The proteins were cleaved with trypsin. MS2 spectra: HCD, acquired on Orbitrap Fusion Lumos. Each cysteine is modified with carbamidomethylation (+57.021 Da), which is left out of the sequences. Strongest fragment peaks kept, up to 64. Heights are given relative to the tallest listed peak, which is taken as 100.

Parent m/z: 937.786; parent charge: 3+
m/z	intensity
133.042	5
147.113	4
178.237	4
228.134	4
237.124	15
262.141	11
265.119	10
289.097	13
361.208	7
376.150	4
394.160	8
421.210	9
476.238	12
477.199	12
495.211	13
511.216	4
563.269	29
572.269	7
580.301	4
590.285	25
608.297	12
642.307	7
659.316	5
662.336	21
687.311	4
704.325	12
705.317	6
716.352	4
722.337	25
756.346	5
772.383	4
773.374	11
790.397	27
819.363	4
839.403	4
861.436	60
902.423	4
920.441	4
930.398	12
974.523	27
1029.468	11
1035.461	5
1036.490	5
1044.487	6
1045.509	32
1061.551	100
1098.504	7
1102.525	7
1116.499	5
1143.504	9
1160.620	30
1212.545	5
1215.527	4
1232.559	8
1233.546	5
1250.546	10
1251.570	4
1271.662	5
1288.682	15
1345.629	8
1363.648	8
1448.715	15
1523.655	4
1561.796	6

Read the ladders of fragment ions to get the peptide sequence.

Precursor m/z 937.786, charge 3+, neutral mass 2810.336 Da.

y series | from C-terminus | start H2O + H+ (19.018):
y1 147.113: +128.095 = K
y2 262.141: +115.028 = D
y3 361.208: +99.067 = V
y4 476.238: +115.030 = D
y5 563.269: +87.031 = S
y6 662.336: +99.067 = V
y7 790.397: +128.061 = Q
y8 861.436: +71.039 = A
y9 974.523: +113.087 = L/I
y10 1061.551: +87.028 = S
y11 1160.620: +99.069 = V
y12 1288.682: +128.062 = Q
y13 1448.715: +160.033 = C(+57.02)
y14 1561.796: +113.081 = L/I
MH+ exceeds the last y ion by 1249.55, corresponding to an open gap

b series, N-terminal end first, starting from the mass of a proton (1.007):
b2 265.119: +264.112 = maybe T + Y; order not shown
b3 394.160: +129.041 = E
b4 495.211: +101.051 = T
b5 608.297: +113.086 = L/I
b6 722.337: +114.040 = N
b8 920.441: +198.104 = maybe P + T; order not shown
b9 1035.461: +115.020 = D
b(n) 1250.546: +215.085 = maybe N + T, or Q + S; order not shown
b(n) 1363.648: +113.102 = L/I

Partial sequence: [264.112]ETLN[198.104]D[215.085]LCQVSLAQVSDVDK. L = Leu or Ile.

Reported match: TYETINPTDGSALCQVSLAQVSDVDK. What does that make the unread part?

TY weighs 264.111, for the gap of 264.112.
PT weighs 198.100, for the gap of 198.104.
GSA weighs 215.091, for the gap of 215.085.
Its calculated mass is 2810.328 Da, and the precursor gives 2810.336.

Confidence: 99%
Peak assignments:
147.113: y1
262.141: y2
361.208: y3
476.238: y4
563.269: y5
662.336: y6
790.397: y7
861.436: y8
974.523: y9
1061.551: y10
1160.620: y11
1288.682: y12
1448.715: y13
1561.796: y14
1045.509: y20++
1102.525: y21++
265.119: b2
394.160: b3
495.211: b4
608.297: b5
722.337: b6
920.441: b8
1035.461: b9
1250.546: b12
1363.648: b13
1523.655: b14
772.383: y7-H2O
773.374: y7-NH3
1271.662: y12-NH3
716.352: y13-NH3++
1036.490: y20-H2O++
376.150: b3-H2O
477.199: b4-H2O
590.285: b5-H2O
704.325: b6-H2O
705.317: b6-NH3
902.423: b8-H2O
1232.559: b12-H2O
1233.546: b12-NH3
1345.629: b13-H2O
237.124: a2
580.301: a5
228.134: IN internal
289.097: CQ internal
133.042: immonium C(cam)